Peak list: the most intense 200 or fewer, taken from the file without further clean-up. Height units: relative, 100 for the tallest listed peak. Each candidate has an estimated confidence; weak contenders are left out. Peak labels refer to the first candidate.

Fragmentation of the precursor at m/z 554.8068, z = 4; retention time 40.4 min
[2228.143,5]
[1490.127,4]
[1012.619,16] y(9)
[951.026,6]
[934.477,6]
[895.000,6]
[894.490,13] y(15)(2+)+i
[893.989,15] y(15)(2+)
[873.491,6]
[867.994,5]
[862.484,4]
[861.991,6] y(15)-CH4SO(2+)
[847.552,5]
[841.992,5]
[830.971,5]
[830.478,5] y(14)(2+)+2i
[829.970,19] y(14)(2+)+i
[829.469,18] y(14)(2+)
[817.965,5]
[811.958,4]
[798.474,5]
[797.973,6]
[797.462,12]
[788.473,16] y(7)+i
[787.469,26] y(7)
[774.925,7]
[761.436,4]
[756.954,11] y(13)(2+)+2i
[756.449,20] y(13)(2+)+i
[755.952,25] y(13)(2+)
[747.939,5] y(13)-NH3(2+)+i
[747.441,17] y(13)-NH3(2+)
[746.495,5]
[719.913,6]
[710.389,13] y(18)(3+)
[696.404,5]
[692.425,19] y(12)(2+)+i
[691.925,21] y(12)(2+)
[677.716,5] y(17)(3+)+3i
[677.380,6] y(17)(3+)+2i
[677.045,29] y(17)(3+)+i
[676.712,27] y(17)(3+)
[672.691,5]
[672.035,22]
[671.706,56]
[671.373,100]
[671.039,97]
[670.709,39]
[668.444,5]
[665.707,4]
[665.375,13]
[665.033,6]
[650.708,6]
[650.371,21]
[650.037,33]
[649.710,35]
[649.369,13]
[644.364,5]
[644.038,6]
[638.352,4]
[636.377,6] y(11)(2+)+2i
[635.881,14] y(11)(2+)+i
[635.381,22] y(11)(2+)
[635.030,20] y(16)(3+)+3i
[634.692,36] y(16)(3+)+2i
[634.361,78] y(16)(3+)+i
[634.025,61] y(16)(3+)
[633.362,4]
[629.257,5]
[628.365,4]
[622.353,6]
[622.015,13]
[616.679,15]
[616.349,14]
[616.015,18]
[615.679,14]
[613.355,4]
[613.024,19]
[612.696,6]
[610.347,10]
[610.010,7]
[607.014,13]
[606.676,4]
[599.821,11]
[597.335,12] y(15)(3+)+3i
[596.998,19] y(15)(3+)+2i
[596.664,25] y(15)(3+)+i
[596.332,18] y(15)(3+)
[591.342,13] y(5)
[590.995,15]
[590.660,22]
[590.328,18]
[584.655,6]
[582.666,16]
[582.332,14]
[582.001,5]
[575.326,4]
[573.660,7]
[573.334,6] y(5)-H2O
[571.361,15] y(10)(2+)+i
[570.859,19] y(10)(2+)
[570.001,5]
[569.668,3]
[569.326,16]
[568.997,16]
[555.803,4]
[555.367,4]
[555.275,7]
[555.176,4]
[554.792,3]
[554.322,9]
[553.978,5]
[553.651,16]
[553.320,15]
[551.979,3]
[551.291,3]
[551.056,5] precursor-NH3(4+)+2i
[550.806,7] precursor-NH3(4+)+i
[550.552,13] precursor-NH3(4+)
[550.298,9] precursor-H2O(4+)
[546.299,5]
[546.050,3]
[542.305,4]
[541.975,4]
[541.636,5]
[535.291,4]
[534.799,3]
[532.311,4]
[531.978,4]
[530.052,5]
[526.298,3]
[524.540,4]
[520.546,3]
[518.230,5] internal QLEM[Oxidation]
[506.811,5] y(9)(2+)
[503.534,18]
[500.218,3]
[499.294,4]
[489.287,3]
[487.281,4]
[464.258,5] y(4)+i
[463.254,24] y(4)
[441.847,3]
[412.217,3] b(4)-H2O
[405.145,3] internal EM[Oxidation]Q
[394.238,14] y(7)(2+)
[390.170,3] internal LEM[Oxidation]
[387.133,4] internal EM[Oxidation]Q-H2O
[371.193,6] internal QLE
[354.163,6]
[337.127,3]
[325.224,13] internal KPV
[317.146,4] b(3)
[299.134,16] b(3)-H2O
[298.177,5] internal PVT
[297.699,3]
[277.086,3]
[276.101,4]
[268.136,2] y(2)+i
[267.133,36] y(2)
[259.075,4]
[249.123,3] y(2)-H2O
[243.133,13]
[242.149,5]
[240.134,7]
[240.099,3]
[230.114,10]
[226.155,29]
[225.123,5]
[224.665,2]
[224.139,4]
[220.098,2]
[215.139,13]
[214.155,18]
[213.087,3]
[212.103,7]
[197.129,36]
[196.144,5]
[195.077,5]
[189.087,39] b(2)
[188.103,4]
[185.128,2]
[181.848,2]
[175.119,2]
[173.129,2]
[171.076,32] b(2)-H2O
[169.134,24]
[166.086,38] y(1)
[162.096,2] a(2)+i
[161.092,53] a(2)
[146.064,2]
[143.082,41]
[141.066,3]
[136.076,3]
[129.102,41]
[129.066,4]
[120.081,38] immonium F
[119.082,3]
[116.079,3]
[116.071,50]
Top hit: STQLEM[Oxidation]QLEKPKPVKPVTF
Certainty: firm, 99%
Mods: oxidation on M6 | Theoretical neutral mass: 2215.1922 Da | Precursor error: +2.6 ppm | Bond coverage: 15 of 18 | Taxon: Homo sapiens | Residues whose order the peaks leave open: P11-K12, P13-V14, P16-V17

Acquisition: The sample was obtained from Homo sapiens. Fragmentation was carried out by HCD.